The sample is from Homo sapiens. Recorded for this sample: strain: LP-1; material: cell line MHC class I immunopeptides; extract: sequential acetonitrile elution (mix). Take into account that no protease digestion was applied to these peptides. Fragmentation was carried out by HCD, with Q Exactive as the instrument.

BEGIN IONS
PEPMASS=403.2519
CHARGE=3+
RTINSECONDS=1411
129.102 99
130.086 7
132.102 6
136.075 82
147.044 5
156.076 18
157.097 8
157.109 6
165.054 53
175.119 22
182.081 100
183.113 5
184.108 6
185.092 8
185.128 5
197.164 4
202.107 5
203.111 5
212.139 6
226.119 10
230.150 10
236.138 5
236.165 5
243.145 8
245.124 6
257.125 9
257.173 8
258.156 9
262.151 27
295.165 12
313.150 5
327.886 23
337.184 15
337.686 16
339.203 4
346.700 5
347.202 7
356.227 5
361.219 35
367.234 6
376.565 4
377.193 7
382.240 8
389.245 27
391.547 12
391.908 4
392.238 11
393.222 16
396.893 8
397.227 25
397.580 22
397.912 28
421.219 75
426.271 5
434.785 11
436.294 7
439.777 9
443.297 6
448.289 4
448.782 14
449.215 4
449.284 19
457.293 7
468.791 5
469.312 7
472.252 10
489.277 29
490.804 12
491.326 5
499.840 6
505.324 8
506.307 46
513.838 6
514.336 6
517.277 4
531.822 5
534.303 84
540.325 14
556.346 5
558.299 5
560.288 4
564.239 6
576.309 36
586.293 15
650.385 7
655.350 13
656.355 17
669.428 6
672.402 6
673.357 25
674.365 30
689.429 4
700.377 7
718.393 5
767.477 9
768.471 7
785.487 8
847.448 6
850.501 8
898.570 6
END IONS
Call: KTKSLNKLLY (99%)
PTMs: none
Molecular formula: C56H98N14O15
Precursor mass error: +0.2 ppm
Explained intensity: 25%
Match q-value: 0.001
From protein: E3 ubiquitin-protein ligase listerin (LTN1, O94822)
Protein positions: 1505-1514
Species: Homo sapiens
Order not shown by the fragments: K7-L8
Explained peaks:
ion	m/z
Y immonium	136.075
y1	182.081
b2-H2O	212.139
b2	230.150
y2	295.165
int(LNK)	356.227
y6^2	382.240
b7-NH3^2	392.238
prec-NH3^3	397.580
prec-NH3^3 13C	397.912
b8-H2O^2	448.289
b8-NH3^2	448.782
b8^2	457.293
int(LNKL)	469.312
b9-NH3^2	505.324
b9^2	513.838
b9^2 13C	514.336
y9^2	540.325
y5	650.385
b6	672.402
y7	850.501